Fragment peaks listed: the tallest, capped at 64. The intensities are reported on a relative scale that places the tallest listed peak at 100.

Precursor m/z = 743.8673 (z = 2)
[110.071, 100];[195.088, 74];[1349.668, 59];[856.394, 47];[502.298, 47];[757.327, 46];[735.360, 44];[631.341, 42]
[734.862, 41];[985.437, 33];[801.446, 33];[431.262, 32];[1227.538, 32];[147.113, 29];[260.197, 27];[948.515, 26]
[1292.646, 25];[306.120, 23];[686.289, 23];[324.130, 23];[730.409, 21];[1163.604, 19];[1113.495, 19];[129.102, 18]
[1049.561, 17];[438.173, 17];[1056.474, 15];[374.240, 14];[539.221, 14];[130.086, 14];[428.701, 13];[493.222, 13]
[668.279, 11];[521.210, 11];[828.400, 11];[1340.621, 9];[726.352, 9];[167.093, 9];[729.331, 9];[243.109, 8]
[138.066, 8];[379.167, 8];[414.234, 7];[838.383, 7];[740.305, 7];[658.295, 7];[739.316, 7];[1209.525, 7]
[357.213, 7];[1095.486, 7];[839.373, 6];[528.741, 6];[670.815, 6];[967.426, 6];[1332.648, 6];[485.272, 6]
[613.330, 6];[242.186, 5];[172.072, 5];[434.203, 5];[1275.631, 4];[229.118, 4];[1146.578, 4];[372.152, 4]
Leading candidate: HGENTFAVEAGNLK
Chance of being right: 0.99
Not ruled out: none found
Chemical formula: C64H99N19O22
Calculated mass: 1485.7212 Da
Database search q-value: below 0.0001
Assigned peaks:
- y(1), 147.113
- y(2), 260.197
- y(3), 374.240
- y(4), 431.262
- y(5), 502.298
- y(6), 631.341
- y(7), 730.409
- y(8), 801.446
- y(9), 948.515
- y(10), 1049.561
- y(11), 1163.604
- y(12), 1292.646
- y(13), 1349.668
- b(2), 195.088
- b(3), 324.130
- b(4), 438.173
- b(5), 539.221
- b(6), 686.289
- b(7), 757.327
- b(7)++, 379.167
- b(8), 856.394
- b(8)++, 428.701
- b(9), 985.437
- b(9)++, 493.222
- b(10), 1056.474
- b(10)++, 528.741
- b(11), 1113.495
- b(12), 1227.538
- b(13), 1340.621
- b(13)++, 670.815
- y(1)-H2O, 129.102
- y(1)-NH3, 130.086
- y(2)-H2O, 242.186
- y(3)-NH3, 357.213
- y(4)-NH3, 414.234
- y(5)-NH3, 485.272
- y(6)-H2O, 613.330
- y(11)-NH3, 1146.578
- y(12)-NH3, 1275.631
- y(13)-NH3, 1332.648
- b(3)-H2O, 306.120
- b(5)-H2O, 521.210
- b(6)-H2O, 668.279
- b(7)-H2O, 739.316
- b(7)-NH3, 740.305
- b(8)-H2O, 838.383
- b(8)-NH3, 839.373
- b(9)-H2O, 967.426
- b(11)-H2O, 1095.486
- b(12)-H2O, 1209.525
- a(2), 167.093
- a(6), 658.295
- a(7), 729.331
- a(8), 828.400
- p-H2O++, 734.862
- p-NH3++, 735.360
- int GN, 172.072
- int VE, 229.118
- int AGN, 243.109
- int EAGN, 372.152
- int NTFA, 434.203
- immonium H, 110.071

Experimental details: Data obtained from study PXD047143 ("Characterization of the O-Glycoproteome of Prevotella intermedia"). The origin of the sample is Prevotella intermedia ATCC 25611 = DSM 20706. Sample conditions: strain: ATCC 25611. Protease used: trypsin. The data come from Orbitrap Fusion Lumos.